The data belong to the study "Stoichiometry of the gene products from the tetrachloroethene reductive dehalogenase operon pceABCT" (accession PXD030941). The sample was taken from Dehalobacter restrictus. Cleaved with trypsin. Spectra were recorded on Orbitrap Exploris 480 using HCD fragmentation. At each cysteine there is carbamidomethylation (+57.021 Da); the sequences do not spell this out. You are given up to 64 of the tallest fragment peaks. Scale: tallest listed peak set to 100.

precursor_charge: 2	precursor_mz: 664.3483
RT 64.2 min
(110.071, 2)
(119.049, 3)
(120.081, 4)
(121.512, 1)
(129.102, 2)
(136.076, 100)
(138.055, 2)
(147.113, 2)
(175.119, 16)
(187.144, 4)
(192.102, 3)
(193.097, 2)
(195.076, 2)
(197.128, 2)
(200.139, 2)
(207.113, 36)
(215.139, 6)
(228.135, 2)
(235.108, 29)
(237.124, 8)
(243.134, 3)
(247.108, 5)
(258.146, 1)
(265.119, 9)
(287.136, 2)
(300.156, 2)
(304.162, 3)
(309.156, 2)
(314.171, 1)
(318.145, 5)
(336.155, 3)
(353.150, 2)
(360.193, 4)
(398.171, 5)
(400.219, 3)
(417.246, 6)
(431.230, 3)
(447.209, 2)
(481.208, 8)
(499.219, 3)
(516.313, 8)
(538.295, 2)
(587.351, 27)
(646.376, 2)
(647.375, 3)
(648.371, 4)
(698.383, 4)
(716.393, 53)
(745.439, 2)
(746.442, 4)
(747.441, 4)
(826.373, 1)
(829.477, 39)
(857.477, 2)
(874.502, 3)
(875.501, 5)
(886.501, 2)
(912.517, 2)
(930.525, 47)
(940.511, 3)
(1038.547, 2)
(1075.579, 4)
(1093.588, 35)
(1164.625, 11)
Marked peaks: 136.076 is immonium Y, 716.393 is y6, 930.525 is y8, 829.477 is y7, 207.113 is a2, 1093.588 is y9, 235.108 is b2, 587.351 is y5, 175.119 is y1, 1164.625 is y10, 265.119 is int YT, 516.313 is y4, 481.208 is b4-H2O, 237.124 is int YT-CO, 417.246 is y3, 215.139 is int TI, 247.108 is int YT-H2O, 318.145 is int AYT-H2O, 398.171 is b3, 187.144 is int TI-CO, 1075.579 is y9-H2O, 698.383 is y6-H2O, 336.155 is int AYT, 499.219 is b4, 243.134 is int IE, 304.162 is y2, 400.219 is y3-NH3, 197.128 is int TI-H2O, 912.517 is y8-H2O, 538.295 is y9-H2O^2, 287.136 is y2-NH3, 300.156 is int EAV, 314.171 is int IEA
Leading candidate: YAYTIEAVLER [confident, 99%]
Mods: none | Chemical formula: C61H94N14O19 | Monoisotopic mass: 1326.6820 Da | Precursor mass error: +0.1 ppm | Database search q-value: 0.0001 | From protein: DNA repair protein RecN (recN, A0A857DGH3) | Position in protein: 319-329 | Neutral mass: 1326.682 Da | Residues whose order the peaks leave open: none